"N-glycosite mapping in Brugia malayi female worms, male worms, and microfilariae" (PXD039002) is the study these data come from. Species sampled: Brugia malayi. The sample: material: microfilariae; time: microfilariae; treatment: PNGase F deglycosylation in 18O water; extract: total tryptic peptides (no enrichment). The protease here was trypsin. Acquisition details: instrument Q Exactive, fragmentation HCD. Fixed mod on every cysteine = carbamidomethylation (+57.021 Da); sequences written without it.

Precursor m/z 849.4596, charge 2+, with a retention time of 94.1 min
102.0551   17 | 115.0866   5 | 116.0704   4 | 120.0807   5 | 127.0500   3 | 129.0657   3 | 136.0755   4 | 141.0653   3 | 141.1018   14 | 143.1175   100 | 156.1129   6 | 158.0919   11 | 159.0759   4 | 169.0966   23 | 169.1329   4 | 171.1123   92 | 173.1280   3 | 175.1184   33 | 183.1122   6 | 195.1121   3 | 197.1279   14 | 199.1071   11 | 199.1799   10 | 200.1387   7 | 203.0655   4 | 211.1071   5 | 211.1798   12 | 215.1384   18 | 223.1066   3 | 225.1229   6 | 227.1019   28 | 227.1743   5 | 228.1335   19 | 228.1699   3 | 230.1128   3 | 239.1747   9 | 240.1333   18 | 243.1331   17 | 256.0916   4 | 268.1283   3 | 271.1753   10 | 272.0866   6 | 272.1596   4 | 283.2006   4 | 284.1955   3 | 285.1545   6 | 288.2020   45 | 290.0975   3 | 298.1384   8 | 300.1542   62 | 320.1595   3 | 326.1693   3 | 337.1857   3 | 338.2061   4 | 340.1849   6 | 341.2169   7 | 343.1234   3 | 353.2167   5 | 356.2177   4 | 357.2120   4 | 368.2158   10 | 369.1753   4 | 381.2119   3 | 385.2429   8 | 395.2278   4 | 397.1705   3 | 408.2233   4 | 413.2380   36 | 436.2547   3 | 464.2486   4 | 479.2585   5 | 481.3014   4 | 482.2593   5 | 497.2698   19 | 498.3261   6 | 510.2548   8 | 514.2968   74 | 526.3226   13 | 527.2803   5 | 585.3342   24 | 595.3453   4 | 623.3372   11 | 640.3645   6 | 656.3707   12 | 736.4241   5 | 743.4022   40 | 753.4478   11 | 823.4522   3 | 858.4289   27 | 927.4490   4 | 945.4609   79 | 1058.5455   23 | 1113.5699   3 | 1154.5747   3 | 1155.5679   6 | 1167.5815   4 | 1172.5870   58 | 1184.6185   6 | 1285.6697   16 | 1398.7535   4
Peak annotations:
102.0551,immonium E
141.0653,SA-H2O internal
141.1018,AP-CO internal
143.1175,a2
158.0919,y1-NH3
159.0759,SA internal
169.0966,AP internal
171.1123,b2
175.1184,y1
199.1071,PE-CO internal
199.1799,LI-CO internal
200.1387,IN-CO internal
203.0655,SD internal
215.1384,LE-CO internal
225.1229,LE-H2O internal
227.1019,PE internal
227.1743,LI internal
228.1335,IN internal
230.1128,SAA internal
240.1333,AAP internal
243.1331,LE internal
271.1753,y2-NH3
272.0866,SDS-H2O internal
272.1596,a3
288.2020,y2
290.0975,SDS internal
298.1384,APE internal
300.1542,b3
338.2061,LEL-H2O internal
340.1849,PEI internal
341.2169,LIN internal
356.2177,LEL internal
369.1753,AAPE internal
385.2429,a4
395.2278,b4-H2O
413.2380,b4
497.2698,y4-NH3
498.3261,a5
514.2968,y4
526.3226,b5
585.3342,y5
623.3372,b6-NH3
640.3645,b6
656.3707,y6
736.4241,b7-NH3
743.4022,y7
753.4478,b7
823.4522,b8-NH3
858.4289,y8
927.4490,y9-H2O
945.4609,y9
1058.5455,y10
1113.5699,b11
1154.5747,y11-H2O
1155.5679,y11-NH3
1167.5815,b12-NH3
1172.5870,y11
1184.6185,b12
1285.6697,y12
1398.7535,y13
Rank 1: GLELINLSDSAAPEIR
How sure: 0.99
Mods: none
Formula: C73H124N20O26
Calculated monoisotopic mass: 1696.8996 Da
Precursor error: +3.0 ppm
Share of listed intensity explained: 85%
Source protein: BMA-SPC-1 (Bma-spc-1, A0A0H5S2L4)
Neutral mass: 1696.905 Da
Order not shown by the fragments: G1-L2, P13-E14